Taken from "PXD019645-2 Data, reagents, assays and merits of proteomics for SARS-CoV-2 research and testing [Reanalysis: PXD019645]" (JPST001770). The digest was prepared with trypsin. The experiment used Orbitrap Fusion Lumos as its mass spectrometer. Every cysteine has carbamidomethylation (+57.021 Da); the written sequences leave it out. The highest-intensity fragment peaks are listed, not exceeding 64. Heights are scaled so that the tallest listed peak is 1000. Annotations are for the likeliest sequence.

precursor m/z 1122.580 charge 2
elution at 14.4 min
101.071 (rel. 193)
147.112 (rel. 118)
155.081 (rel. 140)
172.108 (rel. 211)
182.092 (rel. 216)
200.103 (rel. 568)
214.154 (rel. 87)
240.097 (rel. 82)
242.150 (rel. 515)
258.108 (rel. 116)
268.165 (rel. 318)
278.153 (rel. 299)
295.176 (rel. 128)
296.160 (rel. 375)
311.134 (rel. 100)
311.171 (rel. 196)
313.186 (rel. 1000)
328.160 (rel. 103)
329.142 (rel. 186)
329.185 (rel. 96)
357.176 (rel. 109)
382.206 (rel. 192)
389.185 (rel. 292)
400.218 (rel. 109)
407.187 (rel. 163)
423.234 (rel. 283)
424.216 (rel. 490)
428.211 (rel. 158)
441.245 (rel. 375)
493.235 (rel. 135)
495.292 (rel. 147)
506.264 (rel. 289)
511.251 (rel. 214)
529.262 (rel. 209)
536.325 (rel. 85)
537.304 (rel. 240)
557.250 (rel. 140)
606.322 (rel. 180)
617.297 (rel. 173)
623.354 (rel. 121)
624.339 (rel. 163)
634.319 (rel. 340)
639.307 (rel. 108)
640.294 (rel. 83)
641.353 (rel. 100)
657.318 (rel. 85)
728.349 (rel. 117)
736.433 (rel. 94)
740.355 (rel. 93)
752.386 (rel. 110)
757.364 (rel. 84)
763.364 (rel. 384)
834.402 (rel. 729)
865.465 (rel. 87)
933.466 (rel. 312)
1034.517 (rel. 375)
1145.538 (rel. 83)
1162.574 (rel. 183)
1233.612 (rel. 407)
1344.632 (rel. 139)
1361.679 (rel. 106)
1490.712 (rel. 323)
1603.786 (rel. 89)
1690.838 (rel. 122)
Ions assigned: y1 (147.112), y2 (278.153), y4 (506.264), y5 (634.319), y6 (763.364), y7 (834.402), y8 (933.466), y9 (1034.517), y10 (1162.574), y11 (1233.612), y12 (1361.679), y13 (1490.712), y14 (1603.786), y15 (1690.838), b2 (200.103), b3 (313.186), b4 (441.245), y3-H2O (389.185), y5-NH3 (617.297), y12-NH3 (1344.632), b2-H2O (182.092), b3-H2O (295.176), b3-NH3 (296.160), b4-H2O (423.234), b4-NH3 (424.216), b5-NH3 (537.304), b6-H2O (623.354), b6-NH3 (624.339), b7-H2O (736.433), a1 (101.071), a2 (172.108), IQ-CO internal (214.154), EQ-H2O internal (240.097), IQ internal (242.150), EQ internal (258.108), EQA-H2O internal (311.134), QAQ internal (328.160), EQA internal (329.142), EQV internal (357.176), AQTV internal (400.218), VAEQ internal (428.211)
Candidate sequences: {"QAIQLSIEQAQTVAEQVEMK": "99%"}
Mods: none | Theoretical neutral mass: 2243.1467 Da | Share of listed intensity explained: 77% | Cleavages seen: 17 of 19 | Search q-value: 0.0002 | Neutral mass: 2243.145 Da